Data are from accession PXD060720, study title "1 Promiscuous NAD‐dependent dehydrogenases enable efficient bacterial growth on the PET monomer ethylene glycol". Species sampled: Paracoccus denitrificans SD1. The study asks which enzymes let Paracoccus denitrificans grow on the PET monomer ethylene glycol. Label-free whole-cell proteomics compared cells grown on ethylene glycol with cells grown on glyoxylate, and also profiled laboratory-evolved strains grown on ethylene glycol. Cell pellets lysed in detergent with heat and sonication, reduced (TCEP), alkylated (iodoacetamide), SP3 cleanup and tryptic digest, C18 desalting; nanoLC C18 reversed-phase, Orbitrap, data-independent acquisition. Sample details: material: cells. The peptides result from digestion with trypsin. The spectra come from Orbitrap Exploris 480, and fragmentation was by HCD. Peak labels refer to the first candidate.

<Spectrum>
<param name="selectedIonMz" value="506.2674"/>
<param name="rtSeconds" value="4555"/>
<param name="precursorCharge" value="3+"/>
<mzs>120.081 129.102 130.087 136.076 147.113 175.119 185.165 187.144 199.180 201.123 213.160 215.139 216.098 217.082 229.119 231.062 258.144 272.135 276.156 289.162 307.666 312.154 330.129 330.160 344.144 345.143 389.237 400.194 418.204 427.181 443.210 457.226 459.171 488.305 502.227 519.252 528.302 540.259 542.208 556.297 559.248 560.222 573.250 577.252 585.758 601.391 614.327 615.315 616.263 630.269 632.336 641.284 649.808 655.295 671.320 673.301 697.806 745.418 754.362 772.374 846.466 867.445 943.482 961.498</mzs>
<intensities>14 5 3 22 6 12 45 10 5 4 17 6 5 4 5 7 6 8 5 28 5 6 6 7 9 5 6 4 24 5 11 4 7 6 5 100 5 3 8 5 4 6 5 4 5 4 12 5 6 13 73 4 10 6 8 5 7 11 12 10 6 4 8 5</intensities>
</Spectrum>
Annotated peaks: 175.119 is y1, 289.162 is y2, 418.204 is y3, 519.252 is y4, 632.336 is y5, 745.418 is y6, 846.466 is y7, 961.498 is y8, 213.160 is b2, 443.210 is b4, 556.297 is b5, 671.320 is b6, 772.374 is b7, 272.135 is y2-NH3, 400.194 is y3-H2O, 502.227 is y4-NH3, 614.327 is y5-H2O, 615.315 is y5-NH3, 307.666 is y5-H2O^2, 943.482 is y8-H2O, 754.362 is b7-H2O, 867.445 is b8-H2O, 185.165 is a2, 528.302 is a5, 187.144 is int(TL-CO), 201.123 is int(DL-CO), 215.139 is int(TL), 217.082 is int(DT), 229.119 is int(DL), 231.062 is int(DD), 330.129 is int(VDD), 344.144 is int(DDL), 345.143 is int(TEN), 459.171 is int(DDLD)
Ranked matches:
- LVDDLDTLLTENR | 0.99
Precursor error: +1.5 ppm; Cleavages seen: 10 of 12; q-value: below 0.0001; Protein: NADH-quinone oxidoreductase subunit D (nuoD, A1B495); Position in protein: 201-213; Precursor neutral mass: 1515.780 Da; Order taken from the database: L1-V2